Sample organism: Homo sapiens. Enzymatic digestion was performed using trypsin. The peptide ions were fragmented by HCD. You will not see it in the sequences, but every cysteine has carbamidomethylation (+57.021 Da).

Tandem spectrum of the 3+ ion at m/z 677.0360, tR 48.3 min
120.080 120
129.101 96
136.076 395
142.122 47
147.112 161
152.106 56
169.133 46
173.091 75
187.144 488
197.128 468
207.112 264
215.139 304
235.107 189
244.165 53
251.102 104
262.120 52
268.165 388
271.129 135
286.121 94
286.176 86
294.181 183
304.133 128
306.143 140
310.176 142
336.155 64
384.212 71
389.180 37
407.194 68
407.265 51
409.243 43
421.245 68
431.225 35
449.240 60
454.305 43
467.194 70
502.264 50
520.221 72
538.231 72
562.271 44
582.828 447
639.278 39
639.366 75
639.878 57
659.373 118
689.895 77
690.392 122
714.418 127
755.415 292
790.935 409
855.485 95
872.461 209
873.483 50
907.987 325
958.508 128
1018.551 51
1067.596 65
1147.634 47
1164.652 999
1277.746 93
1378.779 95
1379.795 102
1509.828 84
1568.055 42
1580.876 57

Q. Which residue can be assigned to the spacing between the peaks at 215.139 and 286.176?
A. Taking the difference yields 71.037, in agreement with alanine (A), residue mass 71.037.

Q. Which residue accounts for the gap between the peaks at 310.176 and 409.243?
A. Gap 99.067: valine (V), residue mass 99.068.

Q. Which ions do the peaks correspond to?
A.
- 147.112: y1
- 310.176: y2
- 409.243: y3
- 1067.596: y8
- 1164.652: y9
- 582.828: y9^2
- 1277.746: y10
- 639.366: y10^2
- 1378.779: y11
- 689.895: y11^2
- 1509.828: y12
- 755.415: y12^2
- 1580.876: y13
- 790.935: y13^2
- 872.461: y14^2
- 907.987: y15^2
- 958.508: y16^2
- 215.139: b2
- 286.176: b3
- 449.240: b4
- 129.101: y1-18
- 1147.634: y9-17
- 197.128: b2-18
- 268.165: b3-18
- 431.225: b4-18
- 502.264: b5-18
- 187.144: a2
- 421.245: a4
- 173.091: int TA
- 207.112: int AY-28
- 235.107: int AY
- 286.121: int AMT-18
- 304.133: int AMT
- 306.143: int AYA
- 336.155: int TAY
- 407.194: int TAYA
- 467.194: int YAMT
- 120.080: immonium F
- 136.076: immonium Y
- 690.392: y11^2 M+1

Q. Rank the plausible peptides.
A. LTAYAMTIPFVRQQVYK
Assignment confidence: 0.99